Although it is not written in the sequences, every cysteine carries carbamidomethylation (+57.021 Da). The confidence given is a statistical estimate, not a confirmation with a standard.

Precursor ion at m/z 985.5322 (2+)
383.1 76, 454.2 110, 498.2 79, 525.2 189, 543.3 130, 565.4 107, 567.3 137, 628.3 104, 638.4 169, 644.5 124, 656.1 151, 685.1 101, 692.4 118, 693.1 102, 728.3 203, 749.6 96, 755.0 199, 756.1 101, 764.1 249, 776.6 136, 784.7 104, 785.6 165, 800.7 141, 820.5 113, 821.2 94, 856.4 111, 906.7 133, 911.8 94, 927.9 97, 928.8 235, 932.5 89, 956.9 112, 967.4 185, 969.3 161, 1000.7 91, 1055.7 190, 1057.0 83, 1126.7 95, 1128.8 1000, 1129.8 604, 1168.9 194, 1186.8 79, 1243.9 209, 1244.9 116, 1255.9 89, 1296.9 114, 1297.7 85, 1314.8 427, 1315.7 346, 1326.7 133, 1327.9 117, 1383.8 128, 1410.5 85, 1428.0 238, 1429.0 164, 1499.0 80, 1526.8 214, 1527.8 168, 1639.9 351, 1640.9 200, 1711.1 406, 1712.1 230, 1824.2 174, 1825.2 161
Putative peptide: ASLEAAIADAEQRGE[Methyl]LAIK
Conf.: very likely
PTMs: methylation on E15 | Formula: C84H144N24O30 | Calculated monoisotopic mass: 1969.0480 Da | Mass error: +0.9 ppm | Share of listed intensity explained: 64% | Bond coverage: 15 of 18 | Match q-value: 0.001 | Source protein: Keratin, type II cytoskeletal 8 (KRT8, P05787) | Position in protein: 329-347 | Order taken from the database: A1-S2, L3-E4, A10-E11
Fragment ions:
  383.1 b4-H2O
  543.3 b6
  638.4 b7-H2O
  644.5 y6
  764.1 b15^2
  785.6 y15^2
  800.7 y7
  906.7 y17^2
  911.8 y8-NH3
  928.8 y8
  1128.8 y10
  1129.8 y10 iso1
  1243.9 y11
  1244.9 y11 iso1
  1296.9 y12-H2O
  1314.8 y12
  1315.7 y12 iso1
  1326.7 b13
  1327.9 b13 iso1
  1383.8 b14
  1428.0 y13
  1429.0 y13 iso1
  1499.0 y14
  1526.8 b15
  1527.8 b15 iso1
  1639.9 b16
  1640.9 b16 iso1
  1711.1 b17
  1712.1 b17 iso1
  1824.2 b18
  1825.2 b18 iso1

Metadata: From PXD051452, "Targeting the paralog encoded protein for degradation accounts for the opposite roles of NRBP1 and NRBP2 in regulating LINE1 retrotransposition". The specimen is from Homo sapiens. CHAPS lysis, anti-NRBP1/2 or IgG immunoprecipitation on Protein G Dynabeads, 4–12% Bis-Tris gel, in-gel trypsin digestion; nanoLC C18 on LTQ Orbitrap XL (TOP5) or Orbitrap Elite (TOP25), data-dependent acquisition. Experimental condition: strain: MCF-7; material: cells; extract: immunoprecipitate, in-gel trypsin digest. The digesting enzyme was trypsin. Expect fragment mass errors of up to 0.5 m/z.